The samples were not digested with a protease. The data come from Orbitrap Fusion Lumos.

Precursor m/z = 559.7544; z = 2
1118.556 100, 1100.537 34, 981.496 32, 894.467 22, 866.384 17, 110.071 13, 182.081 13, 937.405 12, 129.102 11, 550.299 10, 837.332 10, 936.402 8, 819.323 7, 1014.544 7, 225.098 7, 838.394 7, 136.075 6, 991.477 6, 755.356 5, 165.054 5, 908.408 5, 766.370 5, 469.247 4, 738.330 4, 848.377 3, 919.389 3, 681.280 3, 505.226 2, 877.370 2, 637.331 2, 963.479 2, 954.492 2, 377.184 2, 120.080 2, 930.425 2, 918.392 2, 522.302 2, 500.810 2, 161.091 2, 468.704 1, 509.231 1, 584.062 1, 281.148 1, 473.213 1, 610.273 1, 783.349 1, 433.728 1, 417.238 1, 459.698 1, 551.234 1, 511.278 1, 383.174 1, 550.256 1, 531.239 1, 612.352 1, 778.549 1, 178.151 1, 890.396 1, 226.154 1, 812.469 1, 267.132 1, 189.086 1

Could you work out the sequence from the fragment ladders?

From precursor m/z 559.7544 and charge 2+, the neutral mass comes to 1117.494 Da.

y series, reading in from the C-terminus, initial value water plus a proton (19.018):
y1 182.081: +163.063 = Y
y? 509.231: +327.150 = an unassigned stretch
y? 783.349: +274.118 = possibly H + H
y? 930.425: +147.076 = F
Gap between the last y ion and the whole peptide (MH+): 188.08 = possibly G + M, or S + T (order not shown)

For the b series, read from the N-terminus and start from a proton (1.007):
b2 189.086: +188.079 = possibly G + M, or S + T (order not shown)
b4 473.213: +284.127 = possibly F + H (order not shown)
b5 610.273: +137.060 = H
b6 738.330: +128.057 = Q
b7 866.384: +128.054 = Q
MH+ minus water minus the last b ion: 234.11 = possibly A + Y, or F + S, or H + P (order not shown)

Across the two ladders, b 473.213 to the complement of y 783.349: 137.05 = H
Across the two ladders, b 866.384 to the complement of y 182.081: 71.04 = A

Putting the steps together: [gap 188.079]FHHQQAY. This is not a full sequence.

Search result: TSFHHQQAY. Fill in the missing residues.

188.079 = TS (calculated 188.080)
Peptide mass: 1117.494 Da (calculated).

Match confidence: almost certain
Marked peaks:
182.081 → y1 +Y
509.231 → y4 +QQA
783.349 → y6 +HH
930.425 → y7 +F
189.086 → b2 +TS
473.213 → b4 +FH
610.273 → b5 +H
738.330 → b6 +Q
866.384 → b7 +Q
848.377 → b7-H2O
161.091 → a2
838.394 → a7
551.234 → p-NH3^2
110.071 → immonium H
120.080 → immonium F
136.075 → immonium Y